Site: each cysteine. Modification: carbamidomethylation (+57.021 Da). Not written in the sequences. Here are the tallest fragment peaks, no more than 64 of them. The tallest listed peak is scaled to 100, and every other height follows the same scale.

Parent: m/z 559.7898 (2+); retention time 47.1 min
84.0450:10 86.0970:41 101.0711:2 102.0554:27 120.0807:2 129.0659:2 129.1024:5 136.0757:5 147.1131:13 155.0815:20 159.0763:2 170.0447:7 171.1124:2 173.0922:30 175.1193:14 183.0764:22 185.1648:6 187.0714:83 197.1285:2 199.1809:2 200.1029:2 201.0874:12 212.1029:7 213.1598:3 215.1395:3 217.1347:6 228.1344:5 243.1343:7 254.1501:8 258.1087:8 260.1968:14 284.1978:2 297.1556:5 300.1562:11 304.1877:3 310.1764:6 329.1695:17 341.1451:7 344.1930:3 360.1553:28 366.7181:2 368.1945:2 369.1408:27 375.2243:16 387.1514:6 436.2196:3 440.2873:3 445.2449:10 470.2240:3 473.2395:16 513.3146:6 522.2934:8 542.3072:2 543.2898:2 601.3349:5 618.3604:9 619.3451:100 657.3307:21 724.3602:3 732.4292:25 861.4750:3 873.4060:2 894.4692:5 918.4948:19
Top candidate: EAGELPFN(deam)IK
Estimated confidence: near certain
Molecular formula: C51H79N11O17; Precursor mass error: -0.4 ppm; Matched intensity: 73%; Bonds covered: 8 of 9; Protein: Phycobilisome rod-core linker polypeptide CpcG (cpcG, P73093)
Assigned peaks: 619.3451 (y5) | 187.0714 (int GE) | 86.0970 (imm(L/I)) | 173.0922 (a2) | 360.1553 (int PFN(deam)) | 369.1408 (b4-H2O) | 102.0554 (a1) | 732.4292 (y6) | 183.0764 (b2-H2O) | 918.4948 (y8) | 375.2243 (y3) | 473.2395 (int LPFN(deam)) | 260.1968 (y2) | 147.1131 (y1) | 201.0874 (b2) | 300.1562 (int GEL) | 84.0450 (imm(E-H2O)) | 522.2934 (y4) | 258.1087 (b3) | 243.1343 (int EL) | 387.1514 (b4) | 310.1764 (y5++) | 129.1024 (y1-H2O) | 215.1395 (int EL-CO) | 861.4750 (y7) | 159.0763 (int GE-CO) | 129.0659 (int AG) | 366.7181 (y6++) | 120.0807 (imm(F)) | 101.0711 (int AG-CO)

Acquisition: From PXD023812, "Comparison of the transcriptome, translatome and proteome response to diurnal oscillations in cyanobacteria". Organism of origin: Synechocystis sp. PCC 6803 substr. GT-I. The study asks why oscillating transcription under day-night cycles does not translate into oscillating protein levels in cyanobacteria. Synechocystis sp. PCC 6803 was grown in a turbidostat photobioreactor under an artificial sinusoidal day-night light regime and sampled at five diurnal time points in duplicate. The runs are the shotgun proteomics layer of a transcriptome, translatome and proteome comparison. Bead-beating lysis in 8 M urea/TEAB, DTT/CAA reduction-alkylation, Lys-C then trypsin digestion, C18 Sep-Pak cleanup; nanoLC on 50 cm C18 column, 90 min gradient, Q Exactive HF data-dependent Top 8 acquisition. Conditions of this sample: strain: PCC 6803 substrain GT-I; material: cells; medium: BG-11; setting: turbidostat photobioreactor, artificial day-night light regime, 7% CO2. Protein cleavage by trypsin. The fragmentation method was HCD, and the measurements were made on Q Exactive HF.